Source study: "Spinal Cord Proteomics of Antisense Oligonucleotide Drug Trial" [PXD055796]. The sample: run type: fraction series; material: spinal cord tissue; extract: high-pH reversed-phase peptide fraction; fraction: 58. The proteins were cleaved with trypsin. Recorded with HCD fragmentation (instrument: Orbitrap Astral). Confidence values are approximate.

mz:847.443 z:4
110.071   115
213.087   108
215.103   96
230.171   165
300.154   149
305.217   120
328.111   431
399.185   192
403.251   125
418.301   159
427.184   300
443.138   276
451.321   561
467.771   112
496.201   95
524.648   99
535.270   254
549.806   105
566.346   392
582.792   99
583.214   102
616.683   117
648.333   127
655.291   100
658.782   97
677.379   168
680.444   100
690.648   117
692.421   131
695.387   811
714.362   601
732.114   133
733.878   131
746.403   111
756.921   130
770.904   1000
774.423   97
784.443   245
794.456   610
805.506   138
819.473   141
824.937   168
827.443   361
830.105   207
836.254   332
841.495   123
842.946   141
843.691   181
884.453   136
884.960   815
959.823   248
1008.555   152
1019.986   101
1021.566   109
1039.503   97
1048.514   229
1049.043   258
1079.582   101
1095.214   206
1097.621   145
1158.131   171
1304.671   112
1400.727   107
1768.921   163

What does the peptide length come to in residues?
The peptide has 25 residues.

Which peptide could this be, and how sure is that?
[+304.2071]-IHHLEYTDGGILDPDDVLADVVEDK[+304.2071] (0.99)

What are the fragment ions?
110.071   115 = imm. H
213.087   108 = internal DP
215.103   96 = internal DV
230.171   165 = ?
300.154   149 = internal LAD
305.217   120 = ?
328.111   431 = internal DPD
399.185   192 = ?
403.251   125 = b4++
418.301   159 = b1
427.184   300 = internal PDDV
443.138   276 = internal DPDD
451.321   561 = y1
467.771   112 = b5++
496.201   95 = ?
524.648   99 = ?
535.270   254 = ?
549.806   105 = ?
566.346   392 = y2
582.792   99 = ?
583.214   102 = ?
616.683   117 = ?
648.333   127 = b8-H2O++
655.291   100 = ?
658.782   97 = ?
677.379   168 = y3-H2O
680.444   100 = ?
690.648   117 = ?
692.421   131 = b3
695.387   811 = y3
714.362   601 = b10++
732.114   133 = ?
733.878   131 = ?
746.403   111 = ?
756.921   130 = ?
770.904   1000 = b11++
774.423   97 = ?
784.443   245 = ?
794.456   610 = y4
805.506   138 = b4
819.473   141 = ?
824.937   168 = ?
827.443   361 = b12++
830.105   207 = ?
836.254   332 = ?
841.495   123 = ?
842.946   141 = p-H2O++++
843.691   181 = ?
884.453   136 = ?
884.960   815 = b13++
959.823   248 = ?
1008.555   152 = y6
1019.986   101 = ?
1021.566   109 = ?
1039.503   97 = b16-H2O++
1048.514   229 = b16++
1049.043   258 = ?
1079.582   101 = y7
1095.214   206 = ?
1097.621   145 = b6
1158.131   171 = ?
1304.671   112 = ?
1400.727   107 = ?
1768.921   163 = b13

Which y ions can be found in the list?
y1, y2, y3, y4, y6 and y7.

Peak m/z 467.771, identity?
m/z 467.771 is assigned as b5++, that is, the first 5 residues (IHHLE), charge 2+.

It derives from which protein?
Partitioning defective 3 homolog B (PARD3B, Q8TEW8), residues 48 to 72.

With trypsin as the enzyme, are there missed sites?
The peptide contains none.